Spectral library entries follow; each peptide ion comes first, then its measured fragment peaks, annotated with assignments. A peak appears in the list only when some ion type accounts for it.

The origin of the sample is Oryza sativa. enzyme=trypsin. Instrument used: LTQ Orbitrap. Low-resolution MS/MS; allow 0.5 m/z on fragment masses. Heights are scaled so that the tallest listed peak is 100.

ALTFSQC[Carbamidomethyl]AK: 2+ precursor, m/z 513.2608
157.16 | 1 "a(2)"
185.05 | 3 "b(2)"
286.07 | 3 "b(3)"
412.25 | 5 "y(7)-H2O++"
421.27 | 12 "y(7)++"
504.32 | 100 "parent-H2O++"
593.27 | 8 "y(5)"
648.29 | 1 "b(6)"
740.35 | 10 "y(6)"
841.52 | 19 "y(7)"
879.40 | 2 "b(8)"
Probability correct: 0.99

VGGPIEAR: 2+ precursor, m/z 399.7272
157.09 | 10 "b(2)"
175.13 | 3 "y(1)"
214.13 | 9 "b(3)"
246.16 | 20 "y(2)"
293.33 | 45 "y(5)++"
321.80 | 100 "y(6)++"
350.18 | 6 "y(7)++"
375.26 | 27 "y(3)"
376.17 | 2 "y(3) isotope"
390.86 | 15 "parent-H2O++"
424.27 | 7 "b(5)"
488.34 | 11 "y(4)"
553.25 | 10 "b(6)"
585.36 | 24 "y(5)"
586.43 | 5 "y(5) isotope"
642.37 | 72 "y(6)"
643.41 | 12 "y(6) isotope"
699.44 | 64 "y(7)"
700.51 | 9 "y(7) isotope"
Probability correct: 0.99

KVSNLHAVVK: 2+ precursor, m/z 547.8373
246.18 | 12 "y(2)"
345.34 | 6 "y(3)"
375.88 | 9 "b(7)++"
411.25 | 7 "b(4)-H2O"
416.45 | 17 "y(4)"
425.27 | 28 "b(8)++ or y(8)-H2O++"
434.51 | 16 "y(8)++"
474.80 | 36 "b(9)++ or y(9)-H2O++"
483.91 | 41 "y(9)++"
525.38 | 23 "b(5)-NH3"
539.16 | 100 "parent-H2O++"
666.41 | 9 "y(6)"
679.44 | 11 "b(6)"
750.32 | 10 "b(7)"
780.59 | 10 "y(7)"
832.42 | 12 "b(8)-NH3"
849.58 | 41 "b(8)"
867.47 | 84 "y(8)"
868.60 | 13 "y(8) isotope"
931.50 | 9 "b(9)-NH3"
948.50 | 50 "b(9)"
949.65 | 13 "b(9) isotope"
966.50 | 47 "y(9)"
967.52 | 7 "y(9) isotope"
Probability correct: 0.99

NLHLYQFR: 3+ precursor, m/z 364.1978
136.12 | 7 "imm(Y)"
200.14 | 30 "a(2)"
225.68 | 6 "y(3)++"
307.29 | 78 "y(4)++"
322.16 | 88 "y(2)"
432.26 | 100 "y(6)++ or y(3)-H2O"
450.26 | 57 "y(3)"
488.76 | 70 "y(7)++"
Probability correct: 0.98